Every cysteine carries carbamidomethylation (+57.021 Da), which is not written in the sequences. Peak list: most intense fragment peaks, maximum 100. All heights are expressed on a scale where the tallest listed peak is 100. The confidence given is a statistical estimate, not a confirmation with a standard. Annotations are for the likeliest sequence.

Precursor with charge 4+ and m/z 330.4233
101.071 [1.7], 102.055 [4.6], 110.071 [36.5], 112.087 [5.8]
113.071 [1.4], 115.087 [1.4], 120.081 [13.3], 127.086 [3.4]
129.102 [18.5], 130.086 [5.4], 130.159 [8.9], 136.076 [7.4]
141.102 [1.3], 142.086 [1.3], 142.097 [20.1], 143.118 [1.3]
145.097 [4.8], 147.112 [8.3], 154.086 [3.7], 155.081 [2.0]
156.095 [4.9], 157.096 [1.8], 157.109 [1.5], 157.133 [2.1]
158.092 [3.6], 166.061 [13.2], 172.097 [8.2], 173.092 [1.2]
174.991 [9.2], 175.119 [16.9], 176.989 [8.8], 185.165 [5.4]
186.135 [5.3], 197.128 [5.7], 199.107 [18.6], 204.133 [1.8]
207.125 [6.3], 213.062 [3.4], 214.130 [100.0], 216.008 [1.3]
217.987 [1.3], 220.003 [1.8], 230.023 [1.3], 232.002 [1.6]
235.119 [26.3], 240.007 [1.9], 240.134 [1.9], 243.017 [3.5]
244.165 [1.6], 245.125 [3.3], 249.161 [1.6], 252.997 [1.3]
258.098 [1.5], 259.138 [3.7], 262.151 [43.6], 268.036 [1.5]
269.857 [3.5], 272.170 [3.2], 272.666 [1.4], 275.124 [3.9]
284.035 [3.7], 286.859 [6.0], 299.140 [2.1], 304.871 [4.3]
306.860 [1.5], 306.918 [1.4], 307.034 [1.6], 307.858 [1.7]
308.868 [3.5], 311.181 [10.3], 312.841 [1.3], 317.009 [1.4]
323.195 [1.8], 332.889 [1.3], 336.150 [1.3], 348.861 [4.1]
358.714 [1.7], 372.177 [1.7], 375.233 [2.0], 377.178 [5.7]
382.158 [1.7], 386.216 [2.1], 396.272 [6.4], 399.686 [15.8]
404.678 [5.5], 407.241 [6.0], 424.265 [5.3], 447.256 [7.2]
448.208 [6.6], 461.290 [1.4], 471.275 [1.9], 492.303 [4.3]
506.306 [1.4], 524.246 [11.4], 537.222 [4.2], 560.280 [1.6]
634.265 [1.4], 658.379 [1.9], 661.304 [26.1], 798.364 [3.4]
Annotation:
- y1 +R, 175.12
- y2 +S, 262.15
- y3 +D, 377.18
- y4 +F, 524.25
- y5 +H, 661.30
- y6 +H, 798.36
- y6^2, 399.69
- y7^2 +P, 448.21
- b2 +RG, 214.13
- b3 +P, 311.18
- b3^2, 156.10
- b4 +L, 424.27
- b6 +PH, 658.38
- y1-H2O, 157.11
- y1-NH3, 158.09
- y2-NH3, 245.13
- b4-NH3, 407.24
- a2, 186.14
- a4, 396.27
- GP-CO internal, 127.09
- GP internal, 155.08
- PH-CO internal, 207.13
- PH internal, 235.12
- HH internal, 275.12
- PHH internal, 372.18
- HHFD internal, 537.22
- immonium H, 110.07
- immonium R-NH3, 112.09
- immonium F, 120.08
Top candidate: RGPLPHHFDSR, probability 99%
Formula: C58H87N21O15
Calculated mass: 1317.6691 Da
Bond coverage: 9 of 10
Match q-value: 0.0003
Protein: Crystallin beta-gamma domain containing 1 (Crybg1, A0A0G2JG52)
Organism: Mus musculus
Neutral mass: 1317.664 Da
Residues whose order the peaks leave open: R1-G2

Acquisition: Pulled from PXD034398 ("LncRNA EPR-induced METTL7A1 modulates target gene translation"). Organism(s): Mus musculus. For digestion, trypsin was used. Mass spectrometer: Q Exactive.